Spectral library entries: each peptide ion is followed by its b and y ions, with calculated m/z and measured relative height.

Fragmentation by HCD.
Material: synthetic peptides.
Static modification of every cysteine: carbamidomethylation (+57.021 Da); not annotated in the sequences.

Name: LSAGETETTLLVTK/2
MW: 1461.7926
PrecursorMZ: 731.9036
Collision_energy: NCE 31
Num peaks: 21
147.113 67 y1
201.123 80 b2
248.160 59 y2
272.160 18 b3
329.182 18 b4
347.229 63 y3
388.250 1 y7(2+)
458.225 10 b5
460.313 32 y4
573.397 12 y5
674.445 37 y6
675.362 3 y13(2+)
775.492 43 y7
890.410 3 b9
904.535 40 y8
1003.494 7 b10
1005.583 100 y9
1134.625 17 y10
1191.647 54 y11
1262.684 62 y12
1349.716 16 y13

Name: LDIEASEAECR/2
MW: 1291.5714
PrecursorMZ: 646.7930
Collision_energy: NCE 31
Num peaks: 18
175.119 89 y1
229.118 50 b2
335.150 17 y2
342.202 29 b3
376.156 3 y6(2+)
411.674 1 y7(2+)
464.192 11 y3
471.245 9 b4
535.229 20 y4
542.282 6 b5
629.314 100 b6
751.304 54 y6
758.357 1 b7
822.341 62 y7
829.394 3 b8
951.384 39 y8
1064.468 15 y9
1179.495 13 y10

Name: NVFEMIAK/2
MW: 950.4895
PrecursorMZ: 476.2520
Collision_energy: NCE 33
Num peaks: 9
147.113 87 y1
214.119 27 b2
218.150 63 y2
331.234 28 y3
361.187 4 b3
419.231 14 y7(2+)
462.274 36 y4
591.317 34 y5
738.385 100 y6

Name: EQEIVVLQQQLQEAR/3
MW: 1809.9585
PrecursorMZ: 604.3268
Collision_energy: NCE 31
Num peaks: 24
175.119 79 y1
188.103 3 y3(2+)
246.156 31 y2
252.132 4 y4(2+)
258.108 27 b2
308.674 1 y5(2+)
375.199 30 y3
387.151 23 b3
500.235 19 b4
500.762 2 y8(2+)
503.257 39 y4
557.304 3 y9(2+)
599.304 28 b5
606.838 3 y10(2+)
616.341 44 y5
698.372 44 b6
744.400 100 y6
777.436 1 y13(2+)
872.458 42 y7
1000.517 12 y8
1067.573 3 b9
1113.601 6 y9
1212.670 5 y10
1565.817 1 b13

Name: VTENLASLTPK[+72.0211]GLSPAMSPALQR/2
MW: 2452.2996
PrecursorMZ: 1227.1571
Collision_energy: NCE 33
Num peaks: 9
175.119 25 y1
201.123 18 b2
584.352 12 y5
671.383 11 y6
970.514 43 y9
1057.546 35 y10
1227.651 28 y12
1524.820 100 y14
1625.868 40 y15

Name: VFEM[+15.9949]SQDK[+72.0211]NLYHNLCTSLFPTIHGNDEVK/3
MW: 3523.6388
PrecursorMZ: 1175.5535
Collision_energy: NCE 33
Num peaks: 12
147.113 15 y1
246.181 11 y2
247.144 38 b2
302.650 5 y5(2+)
376.187 22 b3
523.222 9 b4
555.283 12 y10(2+)
661.315 31 y6
798.374 46 y7
911.458 9 y8
1109.559 100 y10
1256.627 24 y11

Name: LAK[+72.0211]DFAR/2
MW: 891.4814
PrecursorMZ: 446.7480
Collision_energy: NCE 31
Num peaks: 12
175.119 22 y1
185.128 32 b2
246.156 7 y2
354.687 30 y5(2+)
385.245 11 b3
390.206 15 y6(2+)
393.224 36 y3
500.271 2 b4
508.251 68 y4
647.340 1 b5
708.367 100 y5
779.405 99 y6

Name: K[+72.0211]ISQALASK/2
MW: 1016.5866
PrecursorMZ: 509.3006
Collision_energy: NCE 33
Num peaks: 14
147.113 11 y1
234.145 15 y2
305.182 19 y3
314.207 10 b2
401.239 4 b3
418.266 11 y4
436.248 1 b8(2+)
489.303 11 y5
529.298 1 b4
600.335 8 b5
617.362 4 y6
704.394 100 y7
713.419 1 b6
817.478 18 y8

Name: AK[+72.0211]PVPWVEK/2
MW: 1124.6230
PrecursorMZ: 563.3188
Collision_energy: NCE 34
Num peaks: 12
147.113 7 y1
272.160 32 b2
276.155 4 y2
329.682 1 y5(2+)
375.224 10 y3
468.282 1 b4
527.800 2 y8(2+)
561.303 4 y4
565.334 1 b5
658.356 100 y5
757.424 5 y6
854.477 65 y7

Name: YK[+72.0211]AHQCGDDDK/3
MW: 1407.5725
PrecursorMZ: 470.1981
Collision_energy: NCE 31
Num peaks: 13
147.113 71 y1
246.600 5 y4(2+)
262.140 100 y2
286.645 16 b4(2+)
350.674 3 b5(2+)
364.187 28 b2
377.167 15 y3
435.224 26 b3
459.200 3 b7(2+)
492.194 5 y4
549.215 41 y5
572.283 14 b4
709.246 3 y6